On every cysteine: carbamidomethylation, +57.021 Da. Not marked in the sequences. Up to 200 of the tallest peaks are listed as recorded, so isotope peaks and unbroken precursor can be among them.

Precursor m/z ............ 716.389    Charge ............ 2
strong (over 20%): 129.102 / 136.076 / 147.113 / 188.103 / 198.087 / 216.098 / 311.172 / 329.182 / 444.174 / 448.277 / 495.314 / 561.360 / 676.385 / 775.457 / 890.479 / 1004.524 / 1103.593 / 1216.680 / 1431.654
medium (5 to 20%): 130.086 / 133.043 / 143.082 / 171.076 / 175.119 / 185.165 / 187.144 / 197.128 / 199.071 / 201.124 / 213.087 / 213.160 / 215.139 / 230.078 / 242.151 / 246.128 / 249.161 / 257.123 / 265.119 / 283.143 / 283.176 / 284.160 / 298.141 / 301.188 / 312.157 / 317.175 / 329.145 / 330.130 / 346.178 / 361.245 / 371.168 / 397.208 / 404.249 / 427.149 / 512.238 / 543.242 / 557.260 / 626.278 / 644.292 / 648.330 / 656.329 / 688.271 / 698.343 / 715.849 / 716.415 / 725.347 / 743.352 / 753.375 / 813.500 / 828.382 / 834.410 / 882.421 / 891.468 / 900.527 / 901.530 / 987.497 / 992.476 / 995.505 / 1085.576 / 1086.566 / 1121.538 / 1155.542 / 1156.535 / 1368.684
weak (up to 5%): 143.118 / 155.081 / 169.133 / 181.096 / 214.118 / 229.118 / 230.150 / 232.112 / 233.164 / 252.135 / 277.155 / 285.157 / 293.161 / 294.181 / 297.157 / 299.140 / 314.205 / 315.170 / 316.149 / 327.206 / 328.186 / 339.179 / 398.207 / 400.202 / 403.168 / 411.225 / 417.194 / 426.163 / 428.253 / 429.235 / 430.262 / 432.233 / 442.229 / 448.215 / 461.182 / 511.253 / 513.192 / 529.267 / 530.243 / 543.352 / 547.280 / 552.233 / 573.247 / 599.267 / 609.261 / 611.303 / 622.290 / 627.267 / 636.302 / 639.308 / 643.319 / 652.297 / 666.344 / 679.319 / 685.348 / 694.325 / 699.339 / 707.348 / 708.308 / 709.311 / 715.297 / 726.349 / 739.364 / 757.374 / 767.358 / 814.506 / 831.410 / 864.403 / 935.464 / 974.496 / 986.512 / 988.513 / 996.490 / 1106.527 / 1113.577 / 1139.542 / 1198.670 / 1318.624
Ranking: {"NTLVNDVDLSLTK": "near certain"}
Calculated monoisotopic mass: 1430.7617 Da | Measured neutral mass: 1430.763 Da | Cleavage: one end was not made by the enzyme | Stretches of unproven order: N1-T2, L11-T12
Ion assignments: 147.113 [y1], 361.245 [y3], 448.277 [y4], 561.360 [y5], 676.385 [y6], 775.457 [y7], 890.479 [y8], 1004.524 [y9], 1103.593 [y10], 1216.680 [y11], 216.098 [b2], 329.182 [b3], 428.253 [b4], 129.102 [y1-H2O], 130.086 [y1-NH3], 230.150 [y2-H2O], 430.262 [y4-H2O], 543.352 [y5-H2O], 986.512 [y9-H2O], 987.497 [y9-NH3], 1085.576 [y10-H2O], 1086.566 [y10-NH3], 1198.670 [y11-H2O], 198.087 [b2-H2O], 199.071 [b2-NH3], 311.172 [b3-H2O], 312.157 [b3-NH3], 411.225 [b4-NH3], 639.308 [b6-H2O], 739.364 [b7-NH3], 188.103 [a2], 301.188 [a3], 185.165 [internal LV-CO], 187.144 [internal TL-CO], 197.128 [internal TL-H2O], 201.124 [internal LS], 213.160 [internal LV], 214.118 [internal VN], 215.139 [internal TL], 229.118 [internal DL], 230.078 [internal ND], 298.141 [internal DLS-H2O], 314.205 [internal TLV], 316.149 [internal DLS], 328.186 [internal VDL], 329.145 [internal VND], 330.130 [internal DVD], 429.235 [internal DLSL], 442.229 [internal LVND], 444.174 [internal NDVD]

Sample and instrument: Experimental condition: organism: Cuerna striata; material: spermatostyles (pooled from several males); extract: SDS-PAGE gel slice, in-gel tryptic digest; fraction: gel slice 4. The digestion used trypsin. Instrument = Orbitrap Fusion Lumos.